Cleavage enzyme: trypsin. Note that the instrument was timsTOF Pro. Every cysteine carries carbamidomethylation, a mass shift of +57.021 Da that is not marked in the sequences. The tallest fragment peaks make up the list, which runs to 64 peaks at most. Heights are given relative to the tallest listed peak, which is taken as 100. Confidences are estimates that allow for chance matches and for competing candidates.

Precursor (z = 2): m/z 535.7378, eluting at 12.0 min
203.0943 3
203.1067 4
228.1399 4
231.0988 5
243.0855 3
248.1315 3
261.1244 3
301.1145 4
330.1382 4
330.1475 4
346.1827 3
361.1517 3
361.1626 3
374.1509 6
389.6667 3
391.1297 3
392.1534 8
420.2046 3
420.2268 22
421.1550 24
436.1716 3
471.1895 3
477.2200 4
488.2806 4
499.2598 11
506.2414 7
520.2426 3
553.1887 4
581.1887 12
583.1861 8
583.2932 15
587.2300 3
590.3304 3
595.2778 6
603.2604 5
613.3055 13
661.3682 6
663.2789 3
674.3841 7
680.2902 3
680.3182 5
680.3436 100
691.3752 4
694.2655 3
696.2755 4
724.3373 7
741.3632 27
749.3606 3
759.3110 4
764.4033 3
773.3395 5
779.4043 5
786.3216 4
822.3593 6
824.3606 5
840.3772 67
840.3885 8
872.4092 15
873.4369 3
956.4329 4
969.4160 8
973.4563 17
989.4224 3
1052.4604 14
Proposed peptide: TECPYCIK
Probability correct: 0.99
Competing matches: none
Theoretical neutral mass: 1069.4573 Da
Mass error: +3.5 ppm
Intensity explained: 46%
Bond coverage: 5 of 7
From protein: Glutaredoxin-1 (PBANKA_0404700, A0A509AI28)
Precursor neutral mass: 1069.461 Da
Residues the ladder does not order: C6-K8
Fragment matches: 680.3436 y5, 840.3772 y6, 421.1550 internal CPY, 420.2268 y3, 583.2932 y4, 581.1887 internal CPYC, 969.4160 y7, 231.0988 b2, 391.1297 b3